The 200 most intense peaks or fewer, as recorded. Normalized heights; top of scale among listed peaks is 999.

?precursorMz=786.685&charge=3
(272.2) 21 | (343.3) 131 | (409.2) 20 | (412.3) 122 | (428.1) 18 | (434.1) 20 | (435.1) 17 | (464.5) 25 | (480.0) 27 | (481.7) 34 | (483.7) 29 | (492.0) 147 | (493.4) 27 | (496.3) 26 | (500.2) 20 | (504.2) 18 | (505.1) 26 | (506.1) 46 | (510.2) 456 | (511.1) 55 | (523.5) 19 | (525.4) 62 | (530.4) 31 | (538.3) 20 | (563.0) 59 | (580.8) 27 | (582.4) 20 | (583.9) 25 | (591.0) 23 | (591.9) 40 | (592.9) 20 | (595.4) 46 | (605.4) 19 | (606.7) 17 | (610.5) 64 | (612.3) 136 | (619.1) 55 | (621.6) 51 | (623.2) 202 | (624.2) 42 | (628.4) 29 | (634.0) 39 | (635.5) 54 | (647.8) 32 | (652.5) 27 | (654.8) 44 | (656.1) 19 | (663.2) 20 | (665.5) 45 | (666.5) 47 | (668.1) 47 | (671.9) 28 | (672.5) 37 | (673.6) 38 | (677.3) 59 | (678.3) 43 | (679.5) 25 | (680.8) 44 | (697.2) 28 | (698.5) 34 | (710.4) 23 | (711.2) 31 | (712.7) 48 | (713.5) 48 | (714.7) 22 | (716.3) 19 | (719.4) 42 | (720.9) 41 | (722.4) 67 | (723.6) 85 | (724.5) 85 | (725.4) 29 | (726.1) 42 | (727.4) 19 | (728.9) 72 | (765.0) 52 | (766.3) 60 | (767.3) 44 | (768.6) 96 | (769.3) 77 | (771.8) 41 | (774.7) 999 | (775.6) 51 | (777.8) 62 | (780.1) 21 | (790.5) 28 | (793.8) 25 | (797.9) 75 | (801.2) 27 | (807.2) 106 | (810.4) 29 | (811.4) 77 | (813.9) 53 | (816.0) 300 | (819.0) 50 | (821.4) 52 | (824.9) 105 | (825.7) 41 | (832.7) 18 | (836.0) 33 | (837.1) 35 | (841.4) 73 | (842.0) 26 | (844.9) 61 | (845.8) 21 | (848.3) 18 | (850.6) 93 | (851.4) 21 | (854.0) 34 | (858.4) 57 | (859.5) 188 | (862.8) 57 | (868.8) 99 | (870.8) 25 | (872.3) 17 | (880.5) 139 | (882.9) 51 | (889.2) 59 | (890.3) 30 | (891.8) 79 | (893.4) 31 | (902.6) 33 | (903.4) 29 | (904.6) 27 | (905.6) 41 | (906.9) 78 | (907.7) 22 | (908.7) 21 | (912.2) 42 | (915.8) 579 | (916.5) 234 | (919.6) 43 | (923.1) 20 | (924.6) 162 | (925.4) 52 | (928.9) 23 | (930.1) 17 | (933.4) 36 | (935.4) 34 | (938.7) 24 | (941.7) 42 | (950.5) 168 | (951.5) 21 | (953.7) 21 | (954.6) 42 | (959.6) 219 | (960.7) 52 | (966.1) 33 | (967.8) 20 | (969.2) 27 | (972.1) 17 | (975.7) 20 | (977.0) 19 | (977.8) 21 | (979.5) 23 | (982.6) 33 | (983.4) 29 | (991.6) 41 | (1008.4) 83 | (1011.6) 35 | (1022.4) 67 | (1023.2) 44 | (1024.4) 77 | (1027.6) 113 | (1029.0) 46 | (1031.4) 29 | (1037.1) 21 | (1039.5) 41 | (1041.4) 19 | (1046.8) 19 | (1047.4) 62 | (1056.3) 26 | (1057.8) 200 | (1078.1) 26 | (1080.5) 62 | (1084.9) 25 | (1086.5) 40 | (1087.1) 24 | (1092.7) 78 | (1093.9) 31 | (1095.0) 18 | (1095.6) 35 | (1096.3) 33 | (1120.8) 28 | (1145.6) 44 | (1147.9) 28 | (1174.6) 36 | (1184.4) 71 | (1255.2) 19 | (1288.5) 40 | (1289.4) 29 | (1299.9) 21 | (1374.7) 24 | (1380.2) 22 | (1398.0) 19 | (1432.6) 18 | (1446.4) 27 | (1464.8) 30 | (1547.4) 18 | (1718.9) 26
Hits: {"APPAANLSGTGSC[Carbamidomethyl]FDTTSLS[Phospho]PAR": 0.99}
Modified residues: carbamidomethylation on C13 and phosphorylation on S20
Elemental formula: C95H153N28O38PS
Monoisotopic mass: 2357.0359 Da
Bond coverage: 9 of 22
Stretches of unproven order: A1-S8, G9-T10, G11-C13, D15-T16, P21-R23
Marked peaks:
y3: 343.3
y4: 510.2
y5: 623.2
y6: 710.4
y7: 811.4
y9: 1027.6
y10: 1174.6
b8: 722.4
b10: 880.5
b16^2+: 774.7
b17^2+: 824.9
b18^2+: 868.8
b20^2+: 1008.4
y4-H3PO4: 412.3
y5-H3PO4: 525.4
y6-H3PO4: 612.3
y7-H3PO4: 713.5
b17-H2O^2+: 816.0
b18-H2O^2+: 859.5
b19-H2O^2+: 915.8
b20-H3PO4^2+: 959.6
y4 M+1: 511.1
y5 M+1: 624.2

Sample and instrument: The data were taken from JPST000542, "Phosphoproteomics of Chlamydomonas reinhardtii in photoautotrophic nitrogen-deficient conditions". The sample: organism: Chlamydomonas reinhardtii; material: cells; genotype: tar1-1 mutant; medium: photoautotrophic, nitrogen-deficient, air with 5% CO2. The sample was digested using trypsin. Analysis was carried out on LTQ Orbitrap. Low-resolution MS/MS; allow 0.5 m/z on fragment masses.